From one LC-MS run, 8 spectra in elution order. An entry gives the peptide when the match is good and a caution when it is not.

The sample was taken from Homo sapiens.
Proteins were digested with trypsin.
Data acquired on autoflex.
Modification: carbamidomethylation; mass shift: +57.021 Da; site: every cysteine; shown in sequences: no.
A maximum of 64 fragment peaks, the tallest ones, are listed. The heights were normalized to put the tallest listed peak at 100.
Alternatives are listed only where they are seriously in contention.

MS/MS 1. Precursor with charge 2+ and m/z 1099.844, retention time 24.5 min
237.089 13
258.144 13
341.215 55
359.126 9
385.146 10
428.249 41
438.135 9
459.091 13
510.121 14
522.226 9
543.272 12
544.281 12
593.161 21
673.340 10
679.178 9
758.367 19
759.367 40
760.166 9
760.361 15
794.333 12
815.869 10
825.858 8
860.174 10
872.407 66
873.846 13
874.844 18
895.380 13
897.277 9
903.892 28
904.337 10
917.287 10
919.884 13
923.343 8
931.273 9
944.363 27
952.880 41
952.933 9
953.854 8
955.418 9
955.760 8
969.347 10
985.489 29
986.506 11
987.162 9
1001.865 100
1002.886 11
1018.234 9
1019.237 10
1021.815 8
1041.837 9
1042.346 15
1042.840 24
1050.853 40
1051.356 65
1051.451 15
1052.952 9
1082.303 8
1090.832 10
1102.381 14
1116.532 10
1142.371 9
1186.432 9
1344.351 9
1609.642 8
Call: S(+79.97)ASS(+79.97)DT(+79.97)S(+79.97)EELNSQDSPPK
Est. probability: 40%
Alternative assignments: S(+79.97)AS(+79.97)SDT(+79.97)S(+79.97)EELNSQDSPPK (30%); SAS(+79.97)S(+79.97)DT(+79.97)S(+79.97)EELNSQDSPPK (10%); something unlisted (20%)
Protein's organism: Homo sapiens
Precursor neutral mass: 2197.673 Da
Assigned peaks (first sequence): 341.215 -> y3, 428.249 -> y4, 510.121 -> b5-H3PO4, 543.272 -> y5, 758.367 -> y7, 872.407 -> y8, 985.489 -> y9, 987.162 -> b8-H3PO4, 1050.853 -> p-H3PO4(2+), 1051.356 -> p-H3PO4(2+) isotope, 1090.832 -> p-H2O(2+)

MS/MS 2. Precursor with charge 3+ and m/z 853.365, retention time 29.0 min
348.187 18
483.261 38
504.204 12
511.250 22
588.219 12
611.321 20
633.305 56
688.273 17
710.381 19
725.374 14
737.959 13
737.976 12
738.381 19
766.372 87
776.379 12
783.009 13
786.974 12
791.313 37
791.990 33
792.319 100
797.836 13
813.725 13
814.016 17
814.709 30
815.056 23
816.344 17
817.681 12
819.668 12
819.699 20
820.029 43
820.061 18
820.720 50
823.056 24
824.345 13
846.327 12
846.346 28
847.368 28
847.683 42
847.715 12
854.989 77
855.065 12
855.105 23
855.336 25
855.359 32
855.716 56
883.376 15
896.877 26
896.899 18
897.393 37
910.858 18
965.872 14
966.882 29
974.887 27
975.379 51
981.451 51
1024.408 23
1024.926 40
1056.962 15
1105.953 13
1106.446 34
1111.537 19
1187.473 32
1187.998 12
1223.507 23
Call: LAYYVQEQDSGQSGS(+79.97)PSHNDPAK
Est. probability: 40%
Alternative assignments: LAYYVQEQDSGQSGSPS(+79.97)HNDPAK (20%); LAYYVQEQDSGQS(+79.97)GSPSHNDPAK (10%); something unlisted (30%)
Precursor neutral mass: 2557.073 Da
Assigned peaks (first sequence): 348.187 -> b3, 483.261 -> a4, 511.250 -> b4, 710.381 -> a6, 738.381 -> b6, 791.990 -> y21(3+), 820.720 -> p-H3PO4(3+), 846.346 -> y16(2+), 847.368 -> p-H2O(3+), 847.683 -> p-NH3(3+), 910.858 -> y17(2+), 965.872 -> y18-H2O(2+), 974.887 -> y18(2+), 1024.408 -> y19(2+), 1056.962 -> y20-H3PO4(2+), 1105.953 -> y20(2+), 1106.446 -> y20(2+) isotope, 1187.473 -> y21(2+)

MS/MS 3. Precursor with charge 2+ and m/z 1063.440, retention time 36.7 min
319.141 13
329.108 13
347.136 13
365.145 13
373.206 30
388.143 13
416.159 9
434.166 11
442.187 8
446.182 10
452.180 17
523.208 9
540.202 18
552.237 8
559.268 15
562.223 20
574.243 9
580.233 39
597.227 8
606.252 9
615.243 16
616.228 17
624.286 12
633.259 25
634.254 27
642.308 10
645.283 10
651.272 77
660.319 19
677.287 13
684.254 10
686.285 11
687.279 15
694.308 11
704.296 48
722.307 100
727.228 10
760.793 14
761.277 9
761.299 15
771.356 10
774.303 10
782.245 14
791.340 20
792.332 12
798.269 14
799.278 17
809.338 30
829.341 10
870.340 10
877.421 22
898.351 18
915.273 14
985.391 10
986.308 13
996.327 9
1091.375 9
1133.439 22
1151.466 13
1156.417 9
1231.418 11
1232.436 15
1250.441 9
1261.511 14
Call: GGSYSQAASSNS(+79.97)AQGSDVSLTA as its M+1 isotope
Est. probability: 40%
Alternative assignments: GGSYSQAASS(+79.97)N(+0.98)SAQGSDVSLTA (40%); something unlisted (20%)
Precursor neutral mass: 2124.865 Da (M+1 peak)
Assigned peaks (first sequence): 347.136 -> b4-H2O, 365.145 -> b4, 373.206 -> y4-H2O, 388.143 -> internal-QGSD, 434.166 -> b5-H2O, 452.180 -> b5, 552.237 -> a6, 562.223 -> b6-H2O, 580.233 -> b6, 633.259 -> b7-H2O, 651.272 -> b7, 694.308 -> a8, 704.296 -> b8-H2O, 722.307 -> b8, 809.338 -> b9, 877.421 -> y9, 1231.418 -> b13-NH3

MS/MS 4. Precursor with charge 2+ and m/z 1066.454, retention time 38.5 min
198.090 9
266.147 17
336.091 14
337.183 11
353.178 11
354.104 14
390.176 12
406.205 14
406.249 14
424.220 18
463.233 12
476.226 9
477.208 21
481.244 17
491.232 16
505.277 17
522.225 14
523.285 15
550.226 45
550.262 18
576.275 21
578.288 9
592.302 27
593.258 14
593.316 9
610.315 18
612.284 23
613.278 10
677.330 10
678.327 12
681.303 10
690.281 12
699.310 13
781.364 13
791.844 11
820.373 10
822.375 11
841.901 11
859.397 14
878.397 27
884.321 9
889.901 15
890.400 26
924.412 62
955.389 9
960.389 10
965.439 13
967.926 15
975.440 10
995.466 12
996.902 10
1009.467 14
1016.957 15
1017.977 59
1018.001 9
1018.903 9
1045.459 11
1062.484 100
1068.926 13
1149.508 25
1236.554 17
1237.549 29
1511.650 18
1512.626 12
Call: VSS(+79.97)PVASGMSSPSGGSTVSFSH
Est. probability: 95%
Protein's organism: Homo sapiens
Precursor neutral mass: 2130.893 Da
Assigned peaks: 336.091 -> b3-H2O, 353.178 -> b4-H3PO4, 354.104 -> b3, 390.176 -> y3, 477.208 -> y4, 523.285 -> b6-H3PO4, 550.226 -> b5, 576.275 -> y5, 610.315 -> b7-H3PO4, 677.330 -> y6, 690.281 -> b7-H2O, 791.844 -> y17(2+), 878.397 -> y9, 889.901 -> y19(2+), 890.400 -> y19(2+) isotope, 924.412 -> y20-H3PO4(2+), 965.439 -> y10, 967.926 -> y21-H3PO4(2+), 1062.484 -> y11, 1149.508 -> y12, 1236.554 -> y13, 1511.650 -> y16

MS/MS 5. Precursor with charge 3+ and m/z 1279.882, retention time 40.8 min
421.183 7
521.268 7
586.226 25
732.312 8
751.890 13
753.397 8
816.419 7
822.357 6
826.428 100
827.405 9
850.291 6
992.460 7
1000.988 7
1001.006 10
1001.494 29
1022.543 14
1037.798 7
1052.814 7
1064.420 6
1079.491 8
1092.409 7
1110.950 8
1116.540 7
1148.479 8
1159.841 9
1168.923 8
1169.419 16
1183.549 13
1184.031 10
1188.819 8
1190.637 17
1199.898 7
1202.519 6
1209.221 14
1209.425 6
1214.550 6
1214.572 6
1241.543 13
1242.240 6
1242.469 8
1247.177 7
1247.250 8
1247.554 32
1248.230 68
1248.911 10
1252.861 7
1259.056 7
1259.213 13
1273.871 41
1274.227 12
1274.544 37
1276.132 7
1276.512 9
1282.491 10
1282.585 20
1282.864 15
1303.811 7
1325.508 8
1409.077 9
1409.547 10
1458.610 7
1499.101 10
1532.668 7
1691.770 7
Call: M(+15.99)SQPGS(+79.97)PS(+79.97)PKTPTPST(+79.97)PGDTQPNTPAPVPPAEDGIK
Est. probability: 20%
Alternative assignments: M(+15.99)SQPGS(+79.97)PS(+79.97)PKTPTPS(+79.97)TPGDTQPNTPAPVPPAEDGIK (10%); M(+15.99)S(+79.97)QPGSPS(+79.97)PKTPTPST(+79.97)PGDTQPNTPAPVPPAEDGIK (5%); M(+15.99)SQPGS(+79.97)PSPKT(+79.97)PTPST(+79.97)PGDTQPNTPAPVPPAEDGIK (5%); something unlisted (60%)
Precursor neutral mass: 3836.624 Da
Assigned peaks (first sequence): 586.226 -> b6-H3PO4, 751.890 -> y15(2+), 826.428 -> y8, 850.291 -> b8-H3PO4, 1001.006 -> y20(2+), 1022.543 -> y10, 1183.549 -> y23(2+), 1190.637 -> y12, 1273.871 -> p-H2O(3+), 1274.227 -> p-NH3(3+), 1282.585 -> y25(2+)

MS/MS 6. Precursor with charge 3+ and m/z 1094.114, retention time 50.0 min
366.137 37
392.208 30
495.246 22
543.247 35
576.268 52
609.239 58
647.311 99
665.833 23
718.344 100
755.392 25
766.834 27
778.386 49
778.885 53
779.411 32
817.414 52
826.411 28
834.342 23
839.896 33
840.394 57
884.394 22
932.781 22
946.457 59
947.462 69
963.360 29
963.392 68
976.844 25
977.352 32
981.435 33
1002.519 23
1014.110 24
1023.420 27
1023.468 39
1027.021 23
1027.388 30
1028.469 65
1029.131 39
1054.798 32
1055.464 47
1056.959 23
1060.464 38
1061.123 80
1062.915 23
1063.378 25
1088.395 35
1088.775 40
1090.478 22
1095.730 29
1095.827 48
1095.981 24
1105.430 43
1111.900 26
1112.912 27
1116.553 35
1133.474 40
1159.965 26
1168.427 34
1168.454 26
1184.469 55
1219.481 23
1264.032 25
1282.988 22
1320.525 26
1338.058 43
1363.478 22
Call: RVS(+79.97)GEPQQSGDGS(+79.97)LS(+79.97)PQAEAIEVAAGESAGR
Est. probability: 40%
Alternative assignments: RVS(+79.97)GEPQQS(+79.97)GDGSLS(+79.97)PQAEAIEVAAGESAGR (30%); RVS(+79.97)GEPQQS(+79.97)GDGS(+79.97)LSPQAEAIEVAAGESAGR (15%); something unlisted (15%)
Protein's organism: Homo sapiens
Precursor neutral mass: 3279.320 Da
Assigned peaks (first sequence): 576.268 -> y6, 609.239 -> b5, 647.311 -> y7, 665.833 -> y14(2+), 718.344 -> y8, 778.386 -> y16(2+), 778.885 -> y16(2+) isotope, 817.414 -> y9, 834.342 -> b7, 946.457 -> y10, 947.462 -> y10 isotope, 981.435 -> y20-H3PO4(2+), 1159.965 -> y23(2+)

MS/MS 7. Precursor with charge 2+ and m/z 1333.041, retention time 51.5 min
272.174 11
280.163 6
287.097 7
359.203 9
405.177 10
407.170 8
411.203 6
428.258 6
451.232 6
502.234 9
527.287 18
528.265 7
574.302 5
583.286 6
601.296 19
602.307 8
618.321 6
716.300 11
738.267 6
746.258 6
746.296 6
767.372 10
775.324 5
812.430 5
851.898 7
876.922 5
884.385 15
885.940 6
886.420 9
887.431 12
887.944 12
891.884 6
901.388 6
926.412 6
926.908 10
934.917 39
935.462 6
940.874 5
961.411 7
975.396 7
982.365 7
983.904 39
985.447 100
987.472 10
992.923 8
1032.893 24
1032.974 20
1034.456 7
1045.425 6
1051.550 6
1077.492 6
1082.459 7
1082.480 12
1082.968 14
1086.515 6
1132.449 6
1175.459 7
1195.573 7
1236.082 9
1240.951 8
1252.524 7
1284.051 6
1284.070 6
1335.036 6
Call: SMVSPVPS(+79.97)PTGT(+79.97)IS(+79.97)VPNSCPASPR
Est. probability: 40%
Alternative assignments: SMVSPVPS(+79.97)PT(+79.97)GTIS(+79.97)VPNSCPASPR (35%); SMVSPVPS(+79.97)PT(+79.97)GT(+79.97)ISVPNSCPASPR (5%); something unlisted (20%)
Protein's organism: Homo sapiens
Precursor neutral mass: 2664.067 Da
Assigned peaks (first sequence): 272.174 -> y2, 359.203 -> y3, 405.177 -> b4, 502.234 -> b5, 527.287 -> y5, 583.286 -> b6-H2O, 601.296 -> b6, 767.372 -> b8-H3PO4, 851.898 -> y16-H3PO4(2+), 983.904 -> y18-H3PO4(2+), 985.447 -> y9, 1032.893 -> y18(2+), 1045.425 -> b10-H2O, 1284.051 -> p-H3PO4(2+)

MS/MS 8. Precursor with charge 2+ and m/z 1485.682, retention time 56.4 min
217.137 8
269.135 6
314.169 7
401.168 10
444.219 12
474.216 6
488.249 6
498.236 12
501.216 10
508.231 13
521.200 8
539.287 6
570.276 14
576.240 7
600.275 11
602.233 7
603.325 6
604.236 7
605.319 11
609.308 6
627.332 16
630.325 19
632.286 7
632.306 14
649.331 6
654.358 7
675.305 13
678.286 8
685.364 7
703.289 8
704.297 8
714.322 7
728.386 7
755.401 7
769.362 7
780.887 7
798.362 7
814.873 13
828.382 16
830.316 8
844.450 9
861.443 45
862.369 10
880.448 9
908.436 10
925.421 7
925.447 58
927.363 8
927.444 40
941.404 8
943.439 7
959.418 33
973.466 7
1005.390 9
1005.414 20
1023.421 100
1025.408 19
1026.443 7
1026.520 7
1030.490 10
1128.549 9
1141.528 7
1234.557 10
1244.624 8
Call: EAEALLQSMGLTPES(+79.97)PIVPPPM(+15.99)S(+79.97)PSSK as its M+1 isotope
Est. probability: 35%
Alternative assignments: EAEALLQSMGLTPES(+79.97)PIVPPPM(+15.99)SPSS(+79.97)K as its M+1 isotope (25%); EAEALLQSMGLTPES(+79.97)PIVPPPM(+15.99)SPS(+79.97)SK as its M+1 isotope (15%); something unlisted (25%)
Precursor neutral mass: 2969.349 Da (M+1 peak)
Assigned peaks (first sequence): 401.168 -> b4, 604.236 -> internal-PES(+79.97)PI, 627.332 -> b6, 755.401 -> b7, 828.382 -> y8-H3PO4, 862.369 -> y8-CH4SO, 925.447 -> y9-H3PO4, 973.466 -> b9, 1005.414 -> y9-H2O, 1023.421 -> y9, 1030.490 -> b10, 1244.624 -> b12